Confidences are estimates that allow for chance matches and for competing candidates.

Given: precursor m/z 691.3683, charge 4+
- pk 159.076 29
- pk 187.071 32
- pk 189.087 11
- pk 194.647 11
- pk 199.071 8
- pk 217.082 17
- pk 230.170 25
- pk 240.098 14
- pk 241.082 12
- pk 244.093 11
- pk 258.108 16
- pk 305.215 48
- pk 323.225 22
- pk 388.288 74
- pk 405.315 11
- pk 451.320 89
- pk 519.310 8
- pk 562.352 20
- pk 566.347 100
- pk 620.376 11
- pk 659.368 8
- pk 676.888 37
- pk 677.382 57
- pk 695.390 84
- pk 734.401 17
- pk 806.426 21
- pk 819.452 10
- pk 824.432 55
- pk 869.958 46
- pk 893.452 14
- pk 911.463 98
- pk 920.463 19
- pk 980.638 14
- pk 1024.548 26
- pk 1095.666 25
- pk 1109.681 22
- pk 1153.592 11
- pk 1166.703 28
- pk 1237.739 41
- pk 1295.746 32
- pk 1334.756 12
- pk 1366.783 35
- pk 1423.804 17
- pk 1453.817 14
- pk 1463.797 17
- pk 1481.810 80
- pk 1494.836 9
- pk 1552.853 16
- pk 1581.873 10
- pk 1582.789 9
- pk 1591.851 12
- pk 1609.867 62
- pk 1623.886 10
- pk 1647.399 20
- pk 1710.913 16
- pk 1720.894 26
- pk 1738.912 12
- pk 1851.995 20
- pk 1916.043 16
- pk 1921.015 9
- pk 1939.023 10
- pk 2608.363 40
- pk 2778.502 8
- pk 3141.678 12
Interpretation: DAGEK(tmtpro)DK(tmtpro)EQELSEEDK(tmtpro) - 99%
Modifications: a TMTpro tag on K5, a TMTpro tag on K7 and a TMTpro tag on K16; Precursor mass error: +0.1 ppm; Share of listed intensity explained: 71%; Cleavages seen: 12 of 15; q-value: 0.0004; Protein: 26S proteasome non-ATPase regulatory subunit 2 (Psmd2, Q4FZT9); Taxon: Rattus norvegicus; Neutral mass: 2761.444 Da
Ions assigned:
- pk 159.076 29 "a2"
- pk 187.071 32 "b2"
- pk 189.087 11 "internal SE-CO"
- pk 194.647 11 "?"
- pk 199.071 8 "internal SE-H2O"
- pk 217.082 17 "internal SE"
- pk 230.170 25 "?"
- pk 240.098 14 "internal EQ-H2O"
- pk 241.082 12 "?"
- pk 244.093 11 "b3"
- pk 258.108 16 "internal EQ"
- pk 305.215 48 "whole tag"
- pk 323.225 22 "?"
- pk 388.288 74 "?"
- pk 405.315 11 "?"
- pk 451.320 89 "y1"
- pk 519.310 8 "?"
- pk 562.352 20 "internal EK(tmtpro)"
- pk 566.347 100 "y2"
- pk 620.376 11 "?"
- pk 659.368 8 "?"
- pk 676.888 37 "b7++"
- pk 677.382 57 "y3-H2O"
- pk 695.390 84 "y3"
- pk 734.401 17 "internal GEK(tmtpro)D"
- pk 806.426 21 "y4-H2O"
- pk 819.452 10 "internal K(tmtpro)EQE"
- pk 824.432 55 "y4"
- pk 869.958 46 "b10++"
- pk 893.452 14 "y5-H2O"
- pk 911.463 98 "y5"
- pk 920.463 19 "b6"
- pk 980.638 14 "internal K(tmtpro)DK(tmtpro)"
- pk 1024.548 26 "y6"
- pk 1095.666 25 "?"
- pk 1109.681 22 "internal EK(tmtpro)DK(tmtpro)"
- pk 1153.592 11 "y7"
- pk 1166.703 28 "?"
- pk 1237.739 41 "?"
- pk 1295.746 32 "?"
- pk 1334.756 12 "b7-H2O"
- pk 1366.783 35 "?"
- pk 1423.804 17 "?"
- pk 1453.817 14 "a8"
- pk 1463.797 17 "b8-H2O"
- pk 1481.810 80 "b8"
- pk 1494.836 9 "?"
- pk 1552.853 16 "?"
- pk 1581.873 10 "a9"
- pk 1582.789 9 "?"
- pk 1591.851 12 "b9-H2O"
- pk 1609.867 62 "b9"
- pk 1623.886 10 "?"
- pk 1647.399 20 "?"
- pk 1710.913 16 "a10"
- pk 1720.894 26 "b10-H2O"
- pk 1738.912 12 "b10"
- pk 1851.995 20 "b11"
- pk 1916.043 16 "?"
- pk 1921.015 9 "b12-H2O"
- pk 1939.023 10 "b12"
- pk 2608.363 40 "?"
- pk 2778.502 8 "?"
- pk 3141.678 12 "?"

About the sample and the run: Biological source: Rattus norvegicus. Sample conditions: material: hippocampus; time: young adult (8 weeks old at start); tmt mix: ethanol gavage and water gavage rats; fraction: 8. The proteins had been digested by trypsin. The instrument in this experiment was Q Exactive HF.